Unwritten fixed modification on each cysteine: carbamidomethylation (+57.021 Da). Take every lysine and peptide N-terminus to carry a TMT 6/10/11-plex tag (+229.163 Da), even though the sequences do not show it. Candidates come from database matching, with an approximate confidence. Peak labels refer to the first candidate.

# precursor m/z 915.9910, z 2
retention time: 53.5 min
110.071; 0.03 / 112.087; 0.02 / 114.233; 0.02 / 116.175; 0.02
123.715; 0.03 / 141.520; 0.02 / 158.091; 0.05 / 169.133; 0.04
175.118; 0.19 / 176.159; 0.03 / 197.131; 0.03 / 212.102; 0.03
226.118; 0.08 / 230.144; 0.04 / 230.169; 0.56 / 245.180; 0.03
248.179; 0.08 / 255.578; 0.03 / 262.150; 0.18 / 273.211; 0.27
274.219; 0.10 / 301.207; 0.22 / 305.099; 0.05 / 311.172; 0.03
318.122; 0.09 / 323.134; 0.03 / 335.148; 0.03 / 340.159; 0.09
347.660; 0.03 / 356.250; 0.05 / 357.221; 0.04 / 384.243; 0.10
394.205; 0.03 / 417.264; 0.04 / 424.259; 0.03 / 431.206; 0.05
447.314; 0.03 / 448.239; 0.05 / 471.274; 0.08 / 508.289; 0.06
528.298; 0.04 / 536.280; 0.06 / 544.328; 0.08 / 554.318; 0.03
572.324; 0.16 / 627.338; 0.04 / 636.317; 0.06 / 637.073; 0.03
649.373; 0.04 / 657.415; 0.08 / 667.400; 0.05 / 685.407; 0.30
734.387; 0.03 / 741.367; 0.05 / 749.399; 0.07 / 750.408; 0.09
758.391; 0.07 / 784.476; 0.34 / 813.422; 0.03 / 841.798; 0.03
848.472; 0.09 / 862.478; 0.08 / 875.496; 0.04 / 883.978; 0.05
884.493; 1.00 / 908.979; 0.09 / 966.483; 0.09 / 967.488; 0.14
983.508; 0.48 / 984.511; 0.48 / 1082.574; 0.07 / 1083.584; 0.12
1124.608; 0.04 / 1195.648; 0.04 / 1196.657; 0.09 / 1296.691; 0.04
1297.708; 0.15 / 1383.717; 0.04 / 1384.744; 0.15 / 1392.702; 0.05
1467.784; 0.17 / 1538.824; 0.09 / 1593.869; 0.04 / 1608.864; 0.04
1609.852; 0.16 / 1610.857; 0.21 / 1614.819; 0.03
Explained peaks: 175.118 is y1 | 335.148 is y2 | 758.391 is y7 | 983.508 is y9 | 1082.574 is y10 | 1195.648 is y11 | 1296.691 is y12 | 1383.717 is y13 | 301.207 is b1 | 448.239 is b2 | 636.317 is b4 | 749.399 is b5 | 848.472 is b6 | 158.091 is y1-NH3 | 318.122 is y2-NH3 | 431.206 is y3-NH3 | 627.338 is y5-NH3 | 741.367 is y7-NH3 | 966.483 is y9-NH3 | 384.243 is b2-CH4SO | 471.274 is b3-CH4SO | 572.324 is b4-CH4SO | 685.407 is b5-CH4SO | 784.476 is b6-CH4SO | 273.211 is a1 | 212.102 is internal GGP | 340.159 is internal PQGG | 536.280 is internal PQGGPV | 112.087 is imm(R-NH3) | 230.169 is whole tag | 984.511 is y9 iso1
Match: AM[Oxidation]STLVPQGGPVLCR
Conf.: 99%
Other contenders: none
Modifications: oxidation on M2
Theoretical neutral mass: 1829.9695 Da
Explained intensity: 49%
Cleavages seen: 9 of 14
Measured neutral mass: 1829.967 Da
Stretches of unproven order: P7-Q8, G9-L13

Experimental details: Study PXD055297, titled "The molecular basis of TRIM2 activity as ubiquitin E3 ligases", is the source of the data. Species listed for the study: Homo sapiens and Mus musculus. Enzyme: trypsin. Fragmentation: HCD.